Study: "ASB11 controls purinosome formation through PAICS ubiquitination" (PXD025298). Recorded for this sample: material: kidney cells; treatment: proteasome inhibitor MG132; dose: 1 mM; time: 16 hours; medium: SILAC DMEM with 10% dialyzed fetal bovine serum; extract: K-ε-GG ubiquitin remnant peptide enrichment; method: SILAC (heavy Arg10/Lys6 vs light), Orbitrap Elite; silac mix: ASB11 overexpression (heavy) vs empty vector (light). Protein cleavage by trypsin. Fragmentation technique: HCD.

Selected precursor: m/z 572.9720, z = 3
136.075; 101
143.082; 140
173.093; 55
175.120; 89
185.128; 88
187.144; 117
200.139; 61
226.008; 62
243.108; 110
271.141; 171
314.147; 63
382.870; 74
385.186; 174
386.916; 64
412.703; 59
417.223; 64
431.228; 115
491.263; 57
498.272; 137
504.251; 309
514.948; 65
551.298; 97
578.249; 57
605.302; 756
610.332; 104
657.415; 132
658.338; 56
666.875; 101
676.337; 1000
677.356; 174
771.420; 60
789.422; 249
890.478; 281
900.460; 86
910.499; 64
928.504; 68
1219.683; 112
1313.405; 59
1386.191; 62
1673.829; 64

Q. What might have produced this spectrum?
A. AAQNISK[GG]TIATSQNR, almost certain

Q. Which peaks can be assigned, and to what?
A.
b2: 143.082
internal AT: 173.093
y1: 175.120
internal IA: 185.128
internal QN: 243.108
b3: 271.141
internal AQN: 314.147
b4: 385.186
y3: 417.223
internal SK[GG]T: 431.228
b5: 498.272
y4: 504.251
y5: 605.302
y10 2+: 610.332
y6-H2O: 658.338
y11 2+: 666.875
y6: 676.337
y7-H2O: 771.420
y7: 789.422
y8: 890.478
b8-H2O: 910.499
b8: 928.504